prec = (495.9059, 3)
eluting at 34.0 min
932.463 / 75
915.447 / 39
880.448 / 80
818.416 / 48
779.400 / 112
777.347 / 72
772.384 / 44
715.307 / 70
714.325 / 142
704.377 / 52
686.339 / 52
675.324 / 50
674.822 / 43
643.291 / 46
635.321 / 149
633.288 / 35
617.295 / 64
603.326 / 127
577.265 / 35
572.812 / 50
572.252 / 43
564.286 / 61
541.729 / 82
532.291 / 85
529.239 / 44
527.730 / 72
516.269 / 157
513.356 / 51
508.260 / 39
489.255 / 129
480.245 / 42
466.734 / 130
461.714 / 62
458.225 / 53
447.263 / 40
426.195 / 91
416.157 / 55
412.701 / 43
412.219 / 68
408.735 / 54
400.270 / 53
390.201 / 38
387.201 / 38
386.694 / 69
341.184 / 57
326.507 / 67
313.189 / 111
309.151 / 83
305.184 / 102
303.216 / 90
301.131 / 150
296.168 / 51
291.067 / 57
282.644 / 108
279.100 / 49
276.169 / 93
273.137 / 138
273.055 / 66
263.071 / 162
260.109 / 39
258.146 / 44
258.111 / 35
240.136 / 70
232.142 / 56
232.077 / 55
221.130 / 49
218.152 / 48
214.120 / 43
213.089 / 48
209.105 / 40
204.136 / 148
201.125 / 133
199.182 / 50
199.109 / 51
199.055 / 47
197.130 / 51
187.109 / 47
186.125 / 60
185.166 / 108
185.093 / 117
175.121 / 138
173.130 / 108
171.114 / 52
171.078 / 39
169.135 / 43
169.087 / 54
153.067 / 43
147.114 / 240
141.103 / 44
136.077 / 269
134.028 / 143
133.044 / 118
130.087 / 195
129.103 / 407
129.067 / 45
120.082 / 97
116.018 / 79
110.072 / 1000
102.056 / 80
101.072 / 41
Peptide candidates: {"HYDINAHAC[Carbamidomethyl]VTGK": "confident, 99%"}
Mass error: +8.6 ppm
Intensity explained: 45%
Stretches of unproven order: none
Ions assigned:
mz,ion
110.072,Imm-H
129.103,y1-H2O
130.087,y1-NH3
133.044,Imm-C(cam)
136.077,Imm-Y
147.114,y1
186.125,y2-H2O
187.109,y2-NH3
204.136,y2
240.136,internal VTG-H2O
258.146,internal VTG
273.137,a2
282.644,y5++
301.131,b2
305.184,y3
386.694,y7++
416.157,b3
426.195,b7++
461.714,b8++
529.239,b4
541.729,b9++
564.286,y5
635.321,y6
643.291,b5
674.822,y12++
675.324,y12++ isotope
714.325,b6
772.384,y7

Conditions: Sample origin: Homo sapiens. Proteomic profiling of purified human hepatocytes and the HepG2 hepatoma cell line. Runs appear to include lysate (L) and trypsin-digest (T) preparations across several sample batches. Recorded for this sample: method: Q Exactive, LC-MS/MS. Ions fragmented via HCD.